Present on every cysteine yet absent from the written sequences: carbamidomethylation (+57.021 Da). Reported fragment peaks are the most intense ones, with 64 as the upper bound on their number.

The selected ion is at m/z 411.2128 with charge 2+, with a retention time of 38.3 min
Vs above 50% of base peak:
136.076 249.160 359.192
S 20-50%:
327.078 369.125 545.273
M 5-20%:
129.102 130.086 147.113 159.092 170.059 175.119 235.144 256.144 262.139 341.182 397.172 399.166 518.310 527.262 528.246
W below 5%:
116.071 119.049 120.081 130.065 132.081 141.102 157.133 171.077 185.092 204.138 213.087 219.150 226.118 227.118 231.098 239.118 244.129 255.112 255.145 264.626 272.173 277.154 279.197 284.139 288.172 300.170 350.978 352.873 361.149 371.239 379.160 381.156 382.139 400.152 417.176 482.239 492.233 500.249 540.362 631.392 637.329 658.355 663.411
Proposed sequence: YIWPDK
Conf.: 99%
PTMs: none; Chemical formula: C41H56N8O10; Calculated mass: 820.4119 Da; Mass error: -1.1 ppm; Bonds covered: 5 of 5; Observed mass: 820.411 Da; Order taken from the database: none
Assignments: [(147.113, "y1"), (262.139, "y2"), (359.192, "y3"), (545.273, "y4"), (658.355, "y5"), (277.154, "b2"), (129.102, "y1-H2O"), (130.086, "y1-NH3"), (244.129, "y2-H2O"), (341.182, "y3-H2O"), (527.262, "y4-H2O"), (528.246, "y4-NH3"), (264.626, "y4-NH3++"), (249.160, "a2"), (185.092, "internal PD-CO"), (213.087, "internal PD"), (256.144, "internal WP-CO"), (284.139, "internal WP"), (300.170, "internal IW"), (399.166, "internal WPD"), (136.076, "immonium Y"), (159.092, "immonium W")]

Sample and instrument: The sample comes from Homo sapiens. The peptides result from digestion with trypsin. MS2 fragmentation method: HCD.